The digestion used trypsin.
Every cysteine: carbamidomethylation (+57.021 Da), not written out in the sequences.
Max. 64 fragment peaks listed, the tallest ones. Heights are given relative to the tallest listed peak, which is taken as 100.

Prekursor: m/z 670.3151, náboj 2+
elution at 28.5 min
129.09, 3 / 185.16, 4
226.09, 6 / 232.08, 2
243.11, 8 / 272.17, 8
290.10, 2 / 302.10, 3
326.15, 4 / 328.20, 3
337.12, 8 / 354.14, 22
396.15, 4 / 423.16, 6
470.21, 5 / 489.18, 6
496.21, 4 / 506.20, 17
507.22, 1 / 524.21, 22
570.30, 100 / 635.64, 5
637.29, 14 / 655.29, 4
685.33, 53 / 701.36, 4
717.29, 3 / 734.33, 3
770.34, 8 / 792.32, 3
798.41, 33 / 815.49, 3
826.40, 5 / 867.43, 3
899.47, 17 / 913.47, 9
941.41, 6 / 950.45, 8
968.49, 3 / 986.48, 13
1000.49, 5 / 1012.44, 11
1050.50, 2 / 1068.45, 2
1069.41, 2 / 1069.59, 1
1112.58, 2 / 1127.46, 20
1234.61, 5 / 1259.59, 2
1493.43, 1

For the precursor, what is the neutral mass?
It comes to 1338.616 Da, via (m/z − 1.00728) × 2.

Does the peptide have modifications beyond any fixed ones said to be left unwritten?
Yes, record cyclisation to pyroglutamate on the N-terminus.

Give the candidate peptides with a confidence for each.
1. (pyro)-QNQSTLDPNSPR: 0.99

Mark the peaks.
226.09 -> b2, 243.11 -> int NQ, 272.17 -> y2, 326.15 -> a3, 337.12 -> b3-NH3, 354.14 -> b3, 423.16 -> b4-H2O, 524.21 -> b5-H2O, 570.30 -> y5, 637.29 -> b6-H2O, 685.33 -> y6, 770.34 -> b7, 798.41 -> y7, 899.47 -> y8, 968.49 -> y9-H2O, 986.48 -> y9, 1068.45 -> b10

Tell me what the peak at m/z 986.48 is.
The identity of the m/z 986.48 peak is y9: the last 9 residues (STLDPNSPR), charge 1+.

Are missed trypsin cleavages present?
Missed sites: 0.

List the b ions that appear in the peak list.
b2, b3, b7 and b10.